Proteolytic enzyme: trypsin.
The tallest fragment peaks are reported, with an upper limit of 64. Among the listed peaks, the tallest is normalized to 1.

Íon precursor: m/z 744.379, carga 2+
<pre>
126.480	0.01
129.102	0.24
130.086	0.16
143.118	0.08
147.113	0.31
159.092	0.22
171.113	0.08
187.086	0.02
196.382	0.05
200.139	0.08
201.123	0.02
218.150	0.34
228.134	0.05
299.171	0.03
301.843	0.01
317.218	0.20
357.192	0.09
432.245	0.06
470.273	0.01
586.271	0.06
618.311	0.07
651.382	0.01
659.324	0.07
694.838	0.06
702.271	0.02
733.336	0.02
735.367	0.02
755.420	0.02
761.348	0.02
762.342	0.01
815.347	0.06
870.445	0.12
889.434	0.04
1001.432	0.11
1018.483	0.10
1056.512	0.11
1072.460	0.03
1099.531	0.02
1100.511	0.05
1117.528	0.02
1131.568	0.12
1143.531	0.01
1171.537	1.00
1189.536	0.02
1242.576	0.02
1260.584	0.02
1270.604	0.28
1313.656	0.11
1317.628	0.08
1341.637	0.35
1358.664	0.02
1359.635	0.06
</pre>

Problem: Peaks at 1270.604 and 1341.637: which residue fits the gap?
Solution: The observed gap, 71.033, agrees with the residue mass of alanine (A), 71.037.

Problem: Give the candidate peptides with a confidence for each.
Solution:
1. VAWIERDGEDVAK [confident]

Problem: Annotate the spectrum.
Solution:
129.102  y1-H2O
130.086  y1-NH3
143.118  a2
147.113  y1
159.092  W immonium
171.113  b2
200.139  y2-H2O
201.123  y2-NH3
218.150  y2
317.218  y3
357.192  b3
432.245  y4
470.273  b4
586.271  b10^2
618.311  y6
659.324  y11^2
694.838  y12^2
733.336  y7
735.367  prec-H2O^2
755.420  b6
870.445  b7
889.434  y8
1018.483  y9
1056.512  b9
1131.568  y10
1171.537  b10
1270.604  b11
1313.656  a12
1341.637  b12

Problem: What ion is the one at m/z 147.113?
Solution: The peak at m/z 147.113 comes from y1, that is, the last residue (K), charge 1+.

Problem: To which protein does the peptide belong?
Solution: Aminopeptidase (SMACR_00380, A0A8S8ZP02), residues 951 to 963.

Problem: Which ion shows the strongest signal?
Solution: The signal at m/z 1171.537 corresponds to b10, namely the first 10 residues (VAWIERDGED), charge 1+.